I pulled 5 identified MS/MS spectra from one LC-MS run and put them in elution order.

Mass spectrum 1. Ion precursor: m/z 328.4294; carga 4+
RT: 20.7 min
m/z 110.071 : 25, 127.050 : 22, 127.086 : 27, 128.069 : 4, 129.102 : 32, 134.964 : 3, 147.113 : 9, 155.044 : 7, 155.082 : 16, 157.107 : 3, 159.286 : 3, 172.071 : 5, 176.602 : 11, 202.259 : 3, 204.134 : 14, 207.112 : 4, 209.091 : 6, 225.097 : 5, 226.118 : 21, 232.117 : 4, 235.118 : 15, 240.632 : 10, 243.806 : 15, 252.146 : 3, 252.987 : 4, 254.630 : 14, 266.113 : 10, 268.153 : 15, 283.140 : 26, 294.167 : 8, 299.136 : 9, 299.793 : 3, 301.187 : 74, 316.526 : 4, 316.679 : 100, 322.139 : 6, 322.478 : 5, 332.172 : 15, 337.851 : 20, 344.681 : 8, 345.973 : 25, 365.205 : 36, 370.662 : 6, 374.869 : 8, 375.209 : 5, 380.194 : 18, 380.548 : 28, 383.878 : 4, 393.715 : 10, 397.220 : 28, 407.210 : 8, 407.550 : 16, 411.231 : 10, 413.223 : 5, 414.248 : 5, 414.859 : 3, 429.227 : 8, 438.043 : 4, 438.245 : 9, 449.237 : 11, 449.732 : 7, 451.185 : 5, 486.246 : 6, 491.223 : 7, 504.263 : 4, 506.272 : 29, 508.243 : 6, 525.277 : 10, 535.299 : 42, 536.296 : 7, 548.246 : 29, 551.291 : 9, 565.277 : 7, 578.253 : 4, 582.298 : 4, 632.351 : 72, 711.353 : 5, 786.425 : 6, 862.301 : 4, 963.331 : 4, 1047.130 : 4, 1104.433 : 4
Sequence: GNKPQGPPPHPGK 0.99
Peak annotations: y6²⁺ 316.679, y3 301.187, y6 632.351, y5 535.299, y7²⁺ 365.205, y1-H2O 129.102, y10²⁺ 506.272, y11³⁺ 380.548, b4 397.220, internal GP-CO 127.086, b3-NH3 283.140, immonium H 110.071, internal PQ 226.118, y10³⁺ 337.851, b4-NH3 380.194, internal GP 155.082, internal PH 235.118, y7³⁺ 243.806, y5²⁺ 268.153, internal PPH 332.172, y2 204.134, b5-NH3²⁺ 254.630, y8²⁺ 393.715, b5 525.277, y4 438.245, y1 147.113, internal PPPH 429.227, b2-NH3 155.044, b6-NH3 565.277, internal PPHPG 486.246, y8 786.425, b2 172.071, b6 582.298

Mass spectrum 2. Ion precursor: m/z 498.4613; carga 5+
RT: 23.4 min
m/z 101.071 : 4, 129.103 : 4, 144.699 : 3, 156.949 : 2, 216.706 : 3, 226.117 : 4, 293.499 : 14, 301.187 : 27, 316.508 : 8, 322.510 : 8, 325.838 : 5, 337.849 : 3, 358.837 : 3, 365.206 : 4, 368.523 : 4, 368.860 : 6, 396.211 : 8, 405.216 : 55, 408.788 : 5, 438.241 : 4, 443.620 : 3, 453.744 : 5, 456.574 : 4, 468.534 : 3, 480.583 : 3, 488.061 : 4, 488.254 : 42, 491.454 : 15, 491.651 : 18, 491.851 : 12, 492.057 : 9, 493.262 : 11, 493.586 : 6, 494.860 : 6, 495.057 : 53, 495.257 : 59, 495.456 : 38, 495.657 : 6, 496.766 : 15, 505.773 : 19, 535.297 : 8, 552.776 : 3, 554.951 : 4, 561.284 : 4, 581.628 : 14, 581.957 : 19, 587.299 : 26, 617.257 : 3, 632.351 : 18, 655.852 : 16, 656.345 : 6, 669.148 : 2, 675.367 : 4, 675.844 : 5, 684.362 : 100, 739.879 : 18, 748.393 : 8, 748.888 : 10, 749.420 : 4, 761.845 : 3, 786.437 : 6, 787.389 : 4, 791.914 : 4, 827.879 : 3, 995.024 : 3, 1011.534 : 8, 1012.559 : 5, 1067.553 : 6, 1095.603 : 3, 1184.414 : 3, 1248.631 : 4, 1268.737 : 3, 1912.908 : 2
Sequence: RPGKPEGSPSQGGNKPQGPPPHPGK 0.99
Peak annotations: y14²⁺ 684.362, p-NH3⁵⁺+i 495.257, b8²⁺ 405.216, p-NH3⁵⁺ 495.057, b10-H2O²⁺ 488.254, p-NH3⁵⁺+2i 495.456, y3 301.187, b18³⁺ 587.299, y15-NH3²⁺ 739.879, y6 632.351, y13²⁺ 655.852, b15³⁺ 493.262, y15²⁺+i 748.888, y15²⁺ 748.393, y5 535.297, y10 1011.534, b8-H2O²⁺ 396.211, p-H2O⁵⁺ 494.860, y8 786.437, p-NH3⁵⁺+3i 495.657, y14-NH3²⁺ 675.844, b9²⁺ 453.744, b11²⁺ 561.284, y4 438.241, y1-H2O 129.103, y14³⁺ 456.574, y7²⁺ 365.206, y16²⁺ 791.914, internal PQ 226.117, immonium Q 101.071, b11-NH3²⁺ 552.776, y10³⁺ 337.849

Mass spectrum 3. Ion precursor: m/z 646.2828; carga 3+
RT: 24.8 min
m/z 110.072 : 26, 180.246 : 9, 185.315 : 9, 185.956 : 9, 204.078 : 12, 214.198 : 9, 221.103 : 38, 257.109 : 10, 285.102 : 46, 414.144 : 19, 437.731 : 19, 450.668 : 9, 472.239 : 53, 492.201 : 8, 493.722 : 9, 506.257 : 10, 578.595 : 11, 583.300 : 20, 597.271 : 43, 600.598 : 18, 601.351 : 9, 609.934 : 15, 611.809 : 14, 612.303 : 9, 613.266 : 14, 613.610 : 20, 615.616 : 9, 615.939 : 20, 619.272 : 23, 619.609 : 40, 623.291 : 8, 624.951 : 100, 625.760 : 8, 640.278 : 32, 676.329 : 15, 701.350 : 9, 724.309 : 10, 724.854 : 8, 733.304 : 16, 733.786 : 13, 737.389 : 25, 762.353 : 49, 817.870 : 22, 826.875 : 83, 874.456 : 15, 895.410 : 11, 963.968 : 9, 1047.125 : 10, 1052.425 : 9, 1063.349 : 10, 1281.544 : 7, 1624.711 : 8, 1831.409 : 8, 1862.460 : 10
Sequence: M(+15.99)HEGDEGPGHHHKPGLGE 0.99
Peak annotations: p-CH4SO³⁺ 624.951, y16²⁺ 826.875, y5 472.239, y15²⁺ 762.353, b2 285.102, y17³⁺ 597.271, b2-CH4SO 221.103, p-H2O³⁺ 640.278, immonium H 110.072, y7 737.389, y16-H2O²⁺ 817.870, y11²⁺ 583.300, b3 414.144, y8²⁺ 437.731, b13²⁺ 733.304, y8 874.456, y13²⁺ 676.329, y12²⁺ 611.809, b13-H2O²⁺ 724.309, a2 257.109, y9²⁺ 506.257

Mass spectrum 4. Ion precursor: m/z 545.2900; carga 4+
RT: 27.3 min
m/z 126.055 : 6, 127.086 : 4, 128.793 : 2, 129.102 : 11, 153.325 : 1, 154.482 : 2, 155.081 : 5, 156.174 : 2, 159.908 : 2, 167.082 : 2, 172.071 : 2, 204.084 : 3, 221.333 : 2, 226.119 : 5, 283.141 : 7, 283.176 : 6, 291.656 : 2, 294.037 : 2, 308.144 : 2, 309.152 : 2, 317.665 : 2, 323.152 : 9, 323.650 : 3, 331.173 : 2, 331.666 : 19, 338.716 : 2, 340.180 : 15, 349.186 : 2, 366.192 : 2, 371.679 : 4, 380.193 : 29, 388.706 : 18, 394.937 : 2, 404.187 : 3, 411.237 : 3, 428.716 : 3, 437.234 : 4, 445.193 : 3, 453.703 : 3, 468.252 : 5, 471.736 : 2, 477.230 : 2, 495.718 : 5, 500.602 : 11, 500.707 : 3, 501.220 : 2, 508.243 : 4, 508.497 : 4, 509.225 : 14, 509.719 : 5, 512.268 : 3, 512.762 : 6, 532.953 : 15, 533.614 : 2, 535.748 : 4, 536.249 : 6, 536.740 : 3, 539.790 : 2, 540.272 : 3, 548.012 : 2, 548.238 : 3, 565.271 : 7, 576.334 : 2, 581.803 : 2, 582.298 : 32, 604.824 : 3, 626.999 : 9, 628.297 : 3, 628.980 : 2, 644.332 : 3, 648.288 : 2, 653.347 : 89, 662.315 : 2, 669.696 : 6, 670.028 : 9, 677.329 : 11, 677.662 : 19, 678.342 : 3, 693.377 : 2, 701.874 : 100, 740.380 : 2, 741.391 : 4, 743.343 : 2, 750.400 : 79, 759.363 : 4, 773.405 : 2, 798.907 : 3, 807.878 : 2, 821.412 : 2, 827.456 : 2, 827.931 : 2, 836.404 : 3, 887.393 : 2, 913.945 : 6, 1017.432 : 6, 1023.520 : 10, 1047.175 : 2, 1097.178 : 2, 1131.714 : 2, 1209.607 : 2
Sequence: GNKPQGPPPPGKPQGPPAQGGSK 0.90
Peak annotations: y15²⁺ 701.874, y14²⁺ 653.347, y16²⁺ 750.400, b6 582.298, b4-NH3 380.193, b7-NH3²⁺ 331.666, b8²⁺ 388.706, y17³⁺ 532.953, b7²⁺ 340.180, y1-H2O 129.102, y16³⁺ 500.602, y11 1023.520, y20³⁺ 626.999, y21³⁺+i 670.028, b3-NH3 283.141, b6-NH3 565.271, internal PGK 283.176, y21³⁺ 669.696, internal PQ 226.119, y15³⁺ 468.252, internal GP 155.081, internal GP-CO 127.086, y8 741.391, b9²⁺ 437.234, y7 644.332, b9-NH3²⁺ 428.716, y11²⁺ 512.268, y13²⁺ 604.824, internal KPQG 411.237, b6²⁺ 291.656, b7-H2O²⁺ 331.173, b2 172.071, internal GPPP 349.186

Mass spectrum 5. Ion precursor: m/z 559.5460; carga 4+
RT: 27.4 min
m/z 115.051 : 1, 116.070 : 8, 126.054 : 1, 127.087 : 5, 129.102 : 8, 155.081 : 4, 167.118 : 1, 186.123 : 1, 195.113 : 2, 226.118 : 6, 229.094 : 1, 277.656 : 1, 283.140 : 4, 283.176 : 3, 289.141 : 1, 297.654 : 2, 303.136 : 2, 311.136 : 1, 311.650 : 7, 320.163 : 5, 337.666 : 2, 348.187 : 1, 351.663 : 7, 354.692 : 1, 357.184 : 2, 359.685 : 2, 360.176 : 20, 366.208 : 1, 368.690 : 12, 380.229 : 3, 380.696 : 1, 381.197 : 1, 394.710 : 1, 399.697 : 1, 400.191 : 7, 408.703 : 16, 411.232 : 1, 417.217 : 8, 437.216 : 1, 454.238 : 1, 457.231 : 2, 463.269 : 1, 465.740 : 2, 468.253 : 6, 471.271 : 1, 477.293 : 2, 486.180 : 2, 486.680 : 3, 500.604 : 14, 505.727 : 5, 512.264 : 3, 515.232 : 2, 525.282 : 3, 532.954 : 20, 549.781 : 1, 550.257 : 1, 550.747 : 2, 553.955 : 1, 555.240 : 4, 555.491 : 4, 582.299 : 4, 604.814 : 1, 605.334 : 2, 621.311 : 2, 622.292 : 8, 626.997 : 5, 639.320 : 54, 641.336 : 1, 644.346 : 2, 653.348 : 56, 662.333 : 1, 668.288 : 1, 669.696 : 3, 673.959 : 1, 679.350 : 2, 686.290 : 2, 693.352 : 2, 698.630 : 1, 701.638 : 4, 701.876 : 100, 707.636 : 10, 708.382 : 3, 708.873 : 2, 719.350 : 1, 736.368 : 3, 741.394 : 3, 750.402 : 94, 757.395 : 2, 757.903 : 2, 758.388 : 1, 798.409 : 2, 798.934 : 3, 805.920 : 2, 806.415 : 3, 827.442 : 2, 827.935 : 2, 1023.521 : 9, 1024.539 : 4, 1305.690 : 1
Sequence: GGNKPQGPPPPGKPQGPPAQGGSK 0.99
Peak annotations: y15²⁺ 701.876, y16²⁺ 750.402, y14²⁺ 653.348, b7 639.320, y17³⁺ 532.954, b8-NH3²⁺ 360.176, b9-NH3²⁺ 408.703, y16³⁺ 500.604, b8²⁺ 368.690, y11 1023.521, b7-NH3 622.292, b9²⁺ 417.217, y1-H2O 129.102, b7-NH3²⁺ 311.650, y15³⁺ 468.253, internal PQ 226.118, y20³⁺ 626.997, b7²⁺ 320.163, internal GP-CO 127.087, b6 582.299, internal GP 155.081, b6-NH3²⁺ 283.140, internal PGK 283.176, internal PPGK 380.229, b8 736.368, y8 741.394, y17²⁺ 798.934, a8 708.382, y21³⁺ 669.696, y11²⁺ 512.264, b10²⁺ 465.740, b10-NH3²⁺ 457.231, internal PP 195.113, y9 798.409, b8-H2O²⁺ 359.685, y18²⁺ 827.442, b4 357.184, b7-H2O 621.311, y14 1305.690, b8-NH3 719.350, b3 229.094, internal KPQG 411.232, y4 348.187, b5 454.238, b5-NH3 437.216, internal PP-CO 167.118, b2 115.051, internal GK 186.123

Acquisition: The sample comes from Homo sapiens. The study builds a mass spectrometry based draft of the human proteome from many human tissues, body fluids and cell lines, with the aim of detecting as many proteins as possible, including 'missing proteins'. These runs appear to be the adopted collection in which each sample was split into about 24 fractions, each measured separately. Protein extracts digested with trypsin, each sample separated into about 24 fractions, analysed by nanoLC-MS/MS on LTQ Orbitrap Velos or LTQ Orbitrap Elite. Fragmentation was done with HCD.